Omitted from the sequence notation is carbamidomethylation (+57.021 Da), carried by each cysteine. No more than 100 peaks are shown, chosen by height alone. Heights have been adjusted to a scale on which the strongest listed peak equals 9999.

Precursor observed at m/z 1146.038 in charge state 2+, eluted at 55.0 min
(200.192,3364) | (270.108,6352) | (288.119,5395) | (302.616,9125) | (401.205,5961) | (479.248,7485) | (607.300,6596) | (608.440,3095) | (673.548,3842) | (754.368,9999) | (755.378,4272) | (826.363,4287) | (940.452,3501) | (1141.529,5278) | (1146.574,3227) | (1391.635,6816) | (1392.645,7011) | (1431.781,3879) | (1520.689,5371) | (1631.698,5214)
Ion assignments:
* 479.248 = y_5
* 607.300 = y_6 +Q
* 754.368 = y_7 +F
* 1141.529 = y_11
* 1391.635 = y_13 +SY
* 1520.689 = y_14 +E
* 288.119 = b_3 +ASE
* 401.205 = b_4 +I
* 1631.698 = y_15-NH3
* 270.108 = b_3-H2O
* 755.378 = y_7+i
* 1392.645 = y_13+i
Proposed peptide: ASEILEQESYSNSVFQSGTSK
Chance of being right: 90%
Elemental formula: C97H151N25O39
Theoretical neutral mass: 2290.0601 Da
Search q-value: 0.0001
Protein's organism: Aspergillus brasiliensis
Order taken from the database: A1-E3, L5-Q7, S9-Y10, S11-V14, S17-K21

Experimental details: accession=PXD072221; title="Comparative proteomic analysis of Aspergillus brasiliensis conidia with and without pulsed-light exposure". The sample was prepared from Aspergillus brasiliensis CBS 101740. Experimental condition: strain: CBS 101740; material: conidia; treatment: pulsed light; dose: 1.24 J/cm2. For digestion, trypsin was used. Instrument = Q Exactive HF.